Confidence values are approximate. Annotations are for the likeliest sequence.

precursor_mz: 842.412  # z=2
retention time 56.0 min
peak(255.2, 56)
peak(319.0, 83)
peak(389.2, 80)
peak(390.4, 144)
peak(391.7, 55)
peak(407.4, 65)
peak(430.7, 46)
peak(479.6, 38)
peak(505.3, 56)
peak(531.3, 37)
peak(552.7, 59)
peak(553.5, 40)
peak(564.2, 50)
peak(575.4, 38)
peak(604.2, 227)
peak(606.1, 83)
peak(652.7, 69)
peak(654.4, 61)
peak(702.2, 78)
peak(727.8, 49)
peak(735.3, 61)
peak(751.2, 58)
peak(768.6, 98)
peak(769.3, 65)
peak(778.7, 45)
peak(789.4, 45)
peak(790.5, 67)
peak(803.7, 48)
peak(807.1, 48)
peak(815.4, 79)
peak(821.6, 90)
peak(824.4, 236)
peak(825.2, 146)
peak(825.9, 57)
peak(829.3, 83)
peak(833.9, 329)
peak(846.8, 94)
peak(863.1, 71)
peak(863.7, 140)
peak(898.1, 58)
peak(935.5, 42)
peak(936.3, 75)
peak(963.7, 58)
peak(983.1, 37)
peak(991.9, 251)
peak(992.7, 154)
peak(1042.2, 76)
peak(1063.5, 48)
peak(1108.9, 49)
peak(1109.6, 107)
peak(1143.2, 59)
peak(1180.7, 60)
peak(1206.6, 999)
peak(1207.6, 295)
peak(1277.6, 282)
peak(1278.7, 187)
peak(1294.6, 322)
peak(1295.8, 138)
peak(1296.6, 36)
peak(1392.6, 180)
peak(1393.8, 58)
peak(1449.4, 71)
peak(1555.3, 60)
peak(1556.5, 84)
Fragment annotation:
y11+	1206.6
b11+	1294.6
y11+ isotope	1207.6
y12+	1277.6
y6+	604.2
y12+ isotope	1278.7
y13+	1392.6
y4+	390.4
y8+	863.7
b11+ isotope	1295.8
y10+	1109.6
b7+	821.6
y3+	319.0
b3-H2O+	389.2
y7+	735.3
y13+ isotope	1393.8
y5+	505.3
b9-NH3+	1063.5
b5+	575.4
Proposed peptide: KYDAPFVQMVDASGR
Probability: 99%
Mods: none
Formula: C74H114N20O23S
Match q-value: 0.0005
Protein: Isoleucine--tRNA ligase (ileS, A0A1M6B3W7)
Position in protein: 350-364
Organism: Butyrivibrio fibrisolvens
Observed mass: 1682.809 Da
Order not fixed by the main ion series: K1-Y2, F6-V7, S13-R15

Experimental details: Seven gut bacterial species were grown in YCFA medium with wheat straw fiber or fructose as single cultures, pairwise cultures and four-member consortia to test how community partners reshape each species' proteome. Cell pellets and culture supernatants were profiled by GeLC-MS/MS or fractionated shotgun proteomics. The peptides result from digestion with trypsin. Fragmentation was done with CID. Expect fragment mass errors of up to 0.5 m/z.